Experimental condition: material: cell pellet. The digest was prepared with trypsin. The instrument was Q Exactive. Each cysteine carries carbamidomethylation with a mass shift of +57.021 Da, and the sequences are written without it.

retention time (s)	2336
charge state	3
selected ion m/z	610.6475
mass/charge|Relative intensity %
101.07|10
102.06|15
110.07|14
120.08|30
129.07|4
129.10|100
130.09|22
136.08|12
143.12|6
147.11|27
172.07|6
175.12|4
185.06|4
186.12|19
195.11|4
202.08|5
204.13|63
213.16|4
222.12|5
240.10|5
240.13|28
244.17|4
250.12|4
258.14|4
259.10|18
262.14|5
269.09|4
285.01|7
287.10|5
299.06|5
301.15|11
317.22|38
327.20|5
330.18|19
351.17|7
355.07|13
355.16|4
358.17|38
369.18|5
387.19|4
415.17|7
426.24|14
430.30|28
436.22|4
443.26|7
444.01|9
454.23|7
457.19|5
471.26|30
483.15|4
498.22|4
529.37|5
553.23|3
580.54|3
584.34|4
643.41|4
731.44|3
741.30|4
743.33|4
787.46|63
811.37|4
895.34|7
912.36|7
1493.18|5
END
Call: EKEEQDNGIGSNVLIGK, probability 99%
Modifications: none
Elemental formula: C76H128N22O30
Calculated monoisotopic mass: 1828.9167 Da
Precursor error: +2.2 ppm
Cleavages seen: 9 of 16
Protein: ATP-dependent Clp protease proteolytic subunit (clpP, A0A0B7GZ26)
Location: 5-21
Measured neutral mass: 1828.921 Da
Identified fragments: {"147.11": "y1 +K", "204.13": "y2 +G", "317.22": "y3 +I", "430.30": "y4 +L", "529.37": "y5 +V", "643.41": "y6 +N", "787.46": "y8 +GS", "258.14": "b2 +EK", "387.19": "b3 +E", "129.10": "y1-H2O", "130.09": "y1-NH3", "186.12": "y2-H2O", "240.13": "b2-H2O", "369.18": "b3-H2O", "498.22": "b4-H2O", "741.30": "b6-H2O", "912.36": "b8-H2O", "457.19": "b8-NH3 2+", "102.06": "a1", "259.10": "int(GSN)", "287.10": "int(DNG)", "301.15": "int(SNV)", "327.20": "int(NVL)", "358.17": "int(GSNV)", "101.07": "Imm-Q"}